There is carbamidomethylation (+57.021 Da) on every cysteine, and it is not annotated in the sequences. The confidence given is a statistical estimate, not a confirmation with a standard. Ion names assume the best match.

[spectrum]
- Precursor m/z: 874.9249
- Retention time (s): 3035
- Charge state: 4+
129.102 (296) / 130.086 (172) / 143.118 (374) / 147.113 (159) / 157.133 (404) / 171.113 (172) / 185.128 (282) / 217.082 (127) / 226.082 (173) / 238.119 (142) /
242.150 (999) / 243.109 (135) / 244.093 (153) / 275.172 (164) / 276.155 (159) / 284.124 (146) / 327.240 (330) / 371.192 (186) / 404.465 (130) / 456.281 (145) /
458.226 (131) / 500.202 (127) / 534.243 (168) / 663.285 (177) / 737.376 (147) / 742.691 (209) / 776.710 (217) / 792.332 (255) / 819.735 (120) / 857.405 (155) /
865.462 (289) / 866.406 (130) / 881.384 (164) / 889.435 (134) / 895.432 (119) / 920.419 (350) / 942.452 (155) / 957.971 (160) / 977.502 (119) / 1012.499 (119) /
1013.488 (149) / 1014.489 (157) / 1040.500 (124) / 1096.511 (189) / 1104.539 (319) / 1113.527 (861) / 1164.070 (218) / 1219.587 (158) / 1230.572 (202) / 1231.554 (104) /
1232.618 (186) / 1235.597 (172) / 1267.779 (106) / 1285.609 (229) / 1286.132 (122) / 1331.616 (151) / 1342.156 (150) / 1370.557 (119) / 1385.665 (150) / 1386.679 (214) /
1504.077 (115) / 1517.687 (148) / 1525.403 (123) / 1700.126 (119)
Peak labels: 147.113 = y1; 276.155 = y2; 534.243 = y4; 663.285 = y5; 792.332 = y6; 920.419 = y7; 1104.539 = y9; 1232.618 = y10; 737.376 = y12^2; 1113.527 = y19^2; 742.691 = y19^3; 1164.070 = y20^2; 1285.609 = y22^2; 857.405 = y22^3; 1342.156 = y23^2; 1385.665 = y24^2; 185.128 = b2; 242.150 = b3; 129.102 = y1-18; 130.086 = y1-17; 1219.587 = y21-17^2; 895.432 = b17-17^2; 157.133 = a2; 143.118 = internal GI-28; 171.113 = internal GI; 217.082 = internal SE; 226.082 = internal EN-18; 243.109 = internal NQ; 244.093 = internal EN; 371.192 = internal EQI; 458.226 = internal LDQT
Candidate: LAGIENQSLDQTPQSHSSEQIQAIKEEEEEK at M+1
ID confidence: 0.90
Modified residues: none | Calculated monoisotopic mass: 3494.6649 Da | Species: Homo sapiens | Observed mass: 3495.670 Da (M+1 peak) | Residues whose order the peaks leave open: L1-A2, I4-Q7, D10-Q11, P13-E19, Q20-I21, A23-I24

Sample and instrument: In terms of species, the sample is from Homo sapiens. Conditions of this sample: clinical group: histologically normal; time: adult; material: platelets; extract: SDS-PAGE gel protein fractionation; method: gel fractionation, LTQ Orbitrap Elite; fraction: 06. Peptides were generated by digestion with trypsin. For these spectra the fragmentation method was HCD.